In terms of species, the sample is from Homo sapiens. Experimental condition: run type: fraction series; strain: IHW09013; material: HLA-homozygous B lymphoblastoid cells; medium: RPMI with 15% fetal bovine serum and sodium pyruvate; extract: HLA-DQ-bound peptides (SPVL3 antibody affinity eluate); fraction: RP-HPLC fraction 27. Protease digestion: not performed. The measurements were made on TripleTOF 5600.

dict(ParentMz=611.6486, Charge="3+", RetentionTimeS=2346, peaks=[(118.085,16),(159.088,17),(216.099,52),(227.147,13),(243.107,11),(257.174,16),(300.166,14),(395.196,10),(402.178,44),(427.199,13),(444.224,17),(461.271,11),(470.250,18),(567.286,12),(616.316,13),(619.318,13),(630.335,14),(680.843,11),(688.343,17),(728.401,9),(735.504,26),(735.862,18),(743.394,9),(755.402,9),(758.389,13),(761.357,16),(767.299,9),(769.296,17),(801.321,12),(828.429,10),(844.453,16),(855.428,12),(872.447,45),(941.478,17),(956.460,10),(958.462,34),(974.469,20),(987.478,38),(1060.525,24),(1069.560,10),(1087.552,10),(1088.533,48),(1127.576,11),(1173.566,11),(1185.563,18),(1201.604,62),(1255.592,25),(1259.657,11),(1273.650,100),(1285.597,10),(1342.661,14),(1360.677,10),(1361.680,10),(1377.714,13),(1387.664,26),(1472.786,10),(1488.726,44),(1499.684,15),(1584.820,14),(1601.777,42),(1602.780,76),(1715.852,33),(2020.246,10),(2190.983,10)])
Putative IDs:
1. TNWLTDARMLASQNIV [0.99]
PTMs: none
Bonds covered: 9 of 15
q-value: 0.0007
Protein's organism: Homo sapiens
Measured neutral mass: 1831.924 Da
Residues whose order the peaks leave open: T1-N2, L4-T5, D6-R8, M9-A11
Interpreted peaks: y1 118.085, b2 216.099, b3 402.178, b5 616.316, b8 958.462, b11 1273.650, b12 1360.677, b12²⁺ 680.843, b13 1488.726, b14 1602.780, b15 1715.852, b8-NH3 941.478, b10-NH3 1185.563, b11-H2O 1255.592, b12-H2O 1342.661, b13-H2O²⁺ 735.862, b14-H2O 1584.820, internal-QN 243.107, internal-TDAR 444.224, b12 13C 1361.680